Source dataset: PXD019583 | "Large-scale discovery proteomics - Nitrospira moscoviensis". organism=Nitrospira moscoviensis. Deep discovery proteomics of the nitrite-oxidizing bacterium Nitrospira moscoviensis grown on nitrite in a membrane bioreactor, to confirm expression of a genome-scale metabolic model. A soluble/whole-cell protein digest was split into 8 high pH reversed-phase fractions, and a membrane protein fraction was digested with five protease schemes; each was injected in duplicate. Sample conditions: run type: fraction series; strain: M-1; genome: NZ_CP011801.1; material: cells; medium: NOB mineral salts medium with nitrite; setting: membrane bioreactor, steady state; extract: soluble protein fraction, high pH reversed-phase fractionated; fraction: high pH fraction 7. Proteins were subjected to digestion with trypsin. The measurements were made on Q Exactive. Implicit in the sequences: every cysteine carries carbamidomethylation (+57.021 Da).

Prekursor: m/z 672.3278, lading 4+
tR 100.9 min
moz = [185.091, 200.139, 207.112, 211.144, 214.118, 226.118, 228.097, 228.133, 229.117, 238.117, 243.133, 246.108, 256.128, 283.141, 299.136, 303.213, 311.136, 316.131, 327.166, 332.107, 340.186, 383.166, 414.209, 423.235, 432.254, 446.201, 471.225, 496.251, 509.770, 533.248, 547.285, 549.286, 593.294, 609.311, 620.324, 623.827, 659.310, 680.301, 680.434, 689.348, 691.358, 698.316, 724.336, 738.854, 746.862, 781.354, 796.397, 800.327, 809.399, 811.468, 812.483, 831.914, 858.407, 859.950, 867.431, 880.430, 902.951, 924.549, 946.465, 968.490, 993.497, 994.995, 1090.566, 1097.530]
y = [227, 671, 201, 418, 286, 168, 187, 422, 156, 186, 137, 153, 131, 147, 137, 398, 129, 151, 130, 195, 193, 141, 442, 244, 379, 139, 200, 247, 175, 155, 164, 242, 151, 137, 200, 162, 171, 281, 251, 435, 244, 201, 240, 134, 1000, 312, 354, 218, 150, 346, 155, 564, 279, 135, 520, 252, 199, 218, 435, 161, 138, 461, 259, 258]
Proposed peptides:
1) TGSAFYAPSAAAVDMVEAIMRDEKR - 99%
Modifications: none; Error: -2.6 ppm; Share of listed intensity explained: 44%; Backbone bonds with an ion: 14 of 24; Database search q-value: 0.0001; Protein: Malate dehydrogenase (mdh, A0A0K2GHM5); Residues: 223-247; Species: Nitrospira moscoviensis
Peak identities:
| m/z | ion |
|---|---|
| 746.86 | y12(2+) |
| 831.91 | y14(2+) |
| 867.43 | y15(2+) |
| 995.00 | y18(2+) |
| 689.35 | y11(2+) |
| 946.47 | y17(2+) |
| 303.21 | y2 |
| 432.25 | y3 |
| 796.40 | y13(2+) |
| 214.12 | internal AAA |
| 680.30 | b7-H2O |
| 698.32 | b7 |
| 902.95 | y16(2+) |
| 340.19 | y8(3+) |
| 228.10 | b3-H2O |
| 238.12 | internal APS-H2O |
| 509.77 | y8(2+) |
| 547.29 | y4 |
| 623.83 | y10(2+) |
| 246.11 | b3 |
| 446.20 | b5-H2O |
| 299.14 | b4-H2O |
| 256.13 | internal APS |
| 327.17 | internal APSA |